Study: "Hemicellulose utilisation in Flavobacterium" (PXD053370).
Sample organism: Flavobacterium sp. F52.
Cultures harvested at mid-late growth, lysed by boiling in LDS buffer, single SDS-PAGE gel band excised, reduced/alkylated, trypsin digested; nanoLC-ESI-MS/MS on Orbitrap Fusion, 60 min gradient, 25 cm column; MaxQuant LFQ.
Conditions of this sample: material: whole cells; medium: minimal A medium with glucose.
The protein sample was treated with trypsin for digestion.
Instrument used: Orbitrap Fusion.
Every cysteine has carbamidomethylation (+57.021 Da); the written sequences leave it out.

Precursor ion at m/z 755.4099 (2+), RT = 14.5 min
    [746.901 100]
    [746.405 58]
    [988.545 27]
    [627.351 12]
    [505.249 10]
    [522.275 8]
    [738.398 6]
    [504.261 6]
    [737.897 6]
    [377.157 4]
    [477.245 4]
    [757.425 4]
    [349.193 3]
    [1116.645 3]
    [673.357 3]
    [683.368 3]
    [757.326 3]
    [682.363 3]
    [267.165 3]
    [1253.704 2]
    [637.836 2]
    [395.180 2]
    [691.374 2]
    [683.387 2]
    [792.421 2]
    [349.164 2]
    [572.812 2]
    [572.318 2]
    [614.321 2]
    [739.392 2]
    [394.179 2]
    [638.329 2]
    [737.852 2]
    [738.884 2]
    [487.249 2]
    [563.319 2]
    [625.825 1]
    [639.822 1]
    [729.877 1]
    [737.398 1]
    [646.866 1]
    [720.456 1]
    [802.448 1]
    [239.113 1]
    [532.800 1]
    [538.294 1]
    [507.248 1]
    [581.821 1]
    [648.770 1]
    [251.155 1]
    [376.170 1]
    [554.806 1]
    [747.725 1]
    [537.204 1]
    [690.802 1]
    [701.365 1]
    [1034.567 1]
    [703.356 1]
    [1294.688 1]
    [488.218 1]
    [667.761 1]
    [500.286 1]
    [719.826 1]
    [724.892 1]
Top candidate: QQHKPVTTLGAMAK (confidence 0.99)
PTMs: none | Calculated monoisotopic mass: 1508.8133 Da | Mass error: -5.4 ppm | Share of listed intensity explained: 78% | Backbone bonds with an ion: 8 of 13 | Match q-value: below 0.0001 | Precursor neutral mass: 1508.805 Da
Fragment matches: 746.90 (p-NH3++); 746.41 (p-H2O++); 988.55 (y_10); 627.35 (y_12++); 505.25 (b_4-NH3); 522.28 (b_4); 504.26 (b_4-H2O); 377.16 (b_3-NH3); 477.25 (y_5); 349.19 (y_3); 1116.65 (y_11); 673.36 (b_13-H2O++); 682.36 (b_13++); 1253.70 (y_12); 637.84 (b_12-H2O++); 691.37 (y_7); 792.42 (y_8); 572.81 (b_11-NH3++); 572.32 (b_11-H2O++); 394.18 (b_3); 638.33 (b_12-NH3++); 239.11 (b_2-H2O); 376.17 (b_3-H2O); 701.37 (b_6-NH3)